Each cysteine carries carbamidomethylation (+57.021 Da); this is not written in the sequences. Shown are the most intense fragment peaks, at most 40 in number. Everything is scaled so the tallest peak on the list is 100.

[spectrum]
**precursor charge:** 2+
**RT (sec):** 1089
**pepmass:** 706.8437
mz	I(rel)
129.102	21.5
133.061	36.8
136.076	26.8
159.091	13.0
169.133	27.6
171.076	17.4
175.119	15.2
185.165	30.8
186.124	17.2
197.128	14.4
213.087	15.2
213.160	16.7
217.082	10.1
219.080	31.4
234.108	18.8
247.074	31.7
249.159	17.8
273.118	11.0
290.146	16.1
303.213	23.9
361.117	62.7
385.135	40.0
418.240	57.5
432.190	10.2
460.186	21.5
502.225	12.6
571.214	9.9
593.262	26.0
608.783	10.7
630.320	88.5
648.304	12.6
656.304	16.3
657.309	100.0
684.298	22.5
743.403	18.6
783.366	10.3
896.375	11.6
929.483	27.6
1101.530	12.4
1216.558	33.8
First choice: VPN(deam)GDWIPDDRK (prob. 99%)
Modifications: deamidation on N3
Calculated monoisotopic mass: 1411.6732 Da
Error: -0.2 ppm
Bonds covered: 8 of 11
Protein: phosphoserine transaminase (Cthe_0295, A3DC54)
Residues the ladder does not order: G4-D5, P8-D9, R11-K12
Assignments: y2 at 303.21 | y3 at 418.24 | y5 at 630.32 | y6 at 743.40 | y7 at 929.48 | y9 at 1101.53 | y10 at 1216.56 | y10^2 at 608.78 | y11^2 at 657.31 | b2 at 197.13 | b7 at 783.37 | y1-H2O at 129.10 | y11-H2O^2 at 648.30 | a2 at 169.13 | PN(deam) internal at 213.09 | PN(deam)GD internal at 385.14 | PN(deam)GDW internal at 571.21 | PN(deam)GDWI internal at 684.30 | imm(W) at 159.09

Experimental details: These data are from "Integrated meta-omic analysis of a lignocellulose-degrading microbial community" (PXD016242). Conditions of this sample: organism: SEM1b microbial consortium (Ruminiclostridium thermocellum, Coprothermobacter proteolyticus, Methanothermobacter thermautotrophicus and others); material: cells from culture; medium: spruce cellulose medium; time: 13 h. The sample was digested using trypsin. The fragmentation method was HCD, and the measurements were made on Q Exactive.